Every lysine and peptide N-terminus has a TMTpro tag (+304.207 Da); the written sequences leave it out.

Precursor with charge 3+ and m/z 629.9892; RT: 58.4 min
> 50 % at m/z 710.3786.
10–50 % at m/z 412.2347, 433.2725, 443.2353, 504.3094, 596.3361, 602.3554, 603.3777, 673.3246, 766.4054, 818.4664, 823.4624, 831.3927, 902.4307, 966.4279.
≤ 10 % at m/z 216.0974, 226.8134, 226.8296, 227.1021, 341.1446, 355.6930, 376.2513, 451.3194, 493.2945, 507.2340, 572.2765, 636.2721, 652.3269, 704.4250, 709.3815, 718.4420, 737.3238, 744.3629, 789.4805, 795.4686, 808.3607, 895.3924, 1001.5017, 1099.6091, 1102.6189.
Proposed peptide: AGYNLVASATEGQM[+15.9949]R [0.99]
Modified residues: oxidation on M14
Monoisotopic mass: 1886.9481 Da
Precursor error: -1.2 ppm
Intensity explained: 64%
Cleavages seen: 11 of 14
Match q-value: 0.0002
Observed mass: 1886.946 Da
Annotated peaks: 376.25 b1; 433.27 b2; 443.24 y4-CH4SO; 507.23 y4; 572.28 y5-CH4SO; 596.34 b3; 636.27 y5; 673.32 y6-CH4SO; 710.38 b4; 737.32 y6; 744.36 y7-CH4SO; 795.47 a5; 808.36 y7; 823.46 b5; 831.39 y8-CH4SO; 895.39 y8; 902.43 y9-CH4SO; 966.43 y9; 1001.50 y10-CH4SO

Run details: Digested with trypsin. The experiment used Orbitrap Fusion Lumos as its mass spectrometer.